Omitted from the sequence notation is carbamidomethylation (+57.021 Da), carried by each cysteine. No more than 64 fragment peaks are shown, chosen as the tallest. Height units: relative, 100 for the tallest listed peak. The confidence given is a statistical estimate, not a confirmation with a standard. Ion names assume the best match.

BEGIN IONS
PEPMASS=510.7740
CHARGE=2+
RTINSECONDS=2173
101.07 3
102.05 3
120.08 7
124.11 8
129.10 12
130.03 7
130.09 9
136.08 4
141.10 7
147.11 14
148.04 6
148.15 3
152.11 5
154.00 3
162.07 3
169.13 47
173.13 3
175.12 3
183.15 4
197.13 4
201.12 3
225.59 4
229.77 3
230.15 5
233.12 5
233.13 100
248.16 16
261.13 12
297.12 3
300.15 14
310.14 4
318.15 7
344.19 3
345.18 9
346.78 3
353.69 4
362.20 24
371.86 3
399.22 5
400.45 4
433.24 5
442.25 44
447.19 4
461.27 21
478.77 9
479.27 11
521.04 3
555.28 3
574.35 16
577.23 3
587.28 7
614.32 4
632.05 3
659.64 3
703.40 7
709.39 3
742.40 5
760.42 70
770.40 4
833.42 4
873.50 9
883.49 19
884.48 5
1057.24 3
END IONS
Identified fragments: {"a2": 233.13, "y7": 760.42, "y3": 362.20, "y4": 461.27, "y2": 248.16, "y5": 574.35, "y1": 147.11, "int. IGE": 300.15, "b2": 261.13, "y1-18": 129.10, "precursor-64^2 13C": 479.27, "precursor-64^2": 478.77, "y1-17": 130.09, "y3-17": 345.18, "y8": 873.50, "y6": 703.40, "b3": 318.15, "y2-18": 230.15, "y7-18": 742.40, "int. GELV": 399.22, "b4": 447.19, "b2-64": 197.13, "y3-18": 344.19, "imm E": 102.05, "b7-64": 709.39}
Peptide call: M[+15.9949]IGELVNTK
Estimated probability: 99%
Mods: oxidation on M1
Precursor mass error: +1.3 ppm
Cleavages seen: 8 of 8
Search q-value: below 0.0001
Precursor neutral mass: 1019.533 Da

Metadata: Percoll-gradient chloroplasts from rosette leaves; lysis with PreOmics iST buffer, S-trap trypsin digestion; nanoLC (EASY-nLC 1200, Aurora 25 cm C18, 160 min gradient) on Q Exactive HF, positive ESI, data-dependent top-12 MS/MS; label-free quantification. Conditions of this sample: organism: Arabidopsis thaliana; strain: Col-0; material: purified chloroplasts from rosette leaves; time: about 9 weeks after sowing; medium: potting mix, short day (10 h light); extract: PreOmics iST lysis, S-trap tryptic digest. The protein sample was treated with trypsin for digestion. Spectra were recorded on Q Exactive HF using HCD fragmentation.